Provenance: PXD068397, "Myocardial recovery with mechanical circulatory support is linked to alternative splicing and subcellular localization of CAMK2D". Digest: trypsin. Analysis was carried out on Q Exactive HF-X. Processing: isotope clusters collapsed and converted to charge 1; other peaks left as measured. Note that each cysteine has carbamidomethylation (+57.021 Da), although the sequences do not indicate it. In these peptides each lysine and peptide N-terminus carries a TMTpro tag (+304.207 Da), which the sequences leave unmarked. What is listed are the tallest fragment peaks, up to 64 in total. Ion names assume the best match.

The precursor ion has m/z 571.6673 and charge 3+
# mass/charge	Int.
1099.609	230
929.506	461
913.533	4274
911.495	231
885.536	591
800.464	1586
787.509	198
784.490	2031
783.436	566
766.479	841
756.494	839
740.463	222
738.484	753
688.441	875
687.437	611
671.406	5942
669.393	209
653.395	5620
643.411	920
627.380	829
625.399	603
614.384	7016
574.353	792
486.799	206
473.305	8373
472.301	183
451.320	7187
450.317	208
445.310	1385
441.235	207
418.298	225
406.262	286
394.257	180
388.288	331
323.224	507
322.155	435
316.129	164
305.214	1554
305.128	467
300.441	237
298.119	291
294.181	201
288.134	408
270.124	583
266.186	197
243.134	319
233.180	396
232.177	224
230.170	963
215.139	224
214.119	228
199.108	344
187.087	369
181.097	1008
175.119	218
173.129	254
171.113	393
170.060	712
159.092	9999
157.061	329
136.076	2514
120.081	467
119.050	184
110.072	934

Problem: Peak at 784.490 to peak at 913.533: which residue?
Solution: Measured gap 129.043 versus residue mass 129.043: a match to glutamate (E).

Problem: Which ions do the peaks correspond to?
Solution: 451.32 y1+, 614.38 y2+, 800.46 y3+, 929.51 y4+, 473.31 b2+, 671.41 b4+, 784.49 b5+, 913.53 b6+, 1099.61 b7+, 783.44 y3-NH3+, 911.50 y4-H2O+, 653.40 b4-H2O+, 766.48 b5-H2O+, 445.31 a2+, 643.41 a4+, 756.49 a5+, 885.54 a6+, 171.11 int. PT-CO, 181.10 int. PT-H2O, 199.11 int. PT, 215.14 int. TI, 243.13 int. IE, 288.13 int. EW-CO, 298.12 int. EW-H2O, 316.13 int. EW, 441.24 int. PTIE, 136.08 imm(Y), 159.09 imm(W), 305.21 whole tag

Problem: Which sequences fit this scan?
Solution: PAPTIEWYK
Confidence in the match: 99%
Also possible: none

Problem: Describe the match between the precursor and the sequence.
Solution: The expected m/z is 571.6671, making the error +0.4 ppm.

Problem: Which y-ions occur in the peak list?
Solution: y1, y2, y3 and y4.

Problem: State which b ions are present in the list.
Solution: b2, b4, b5, b6 and b7.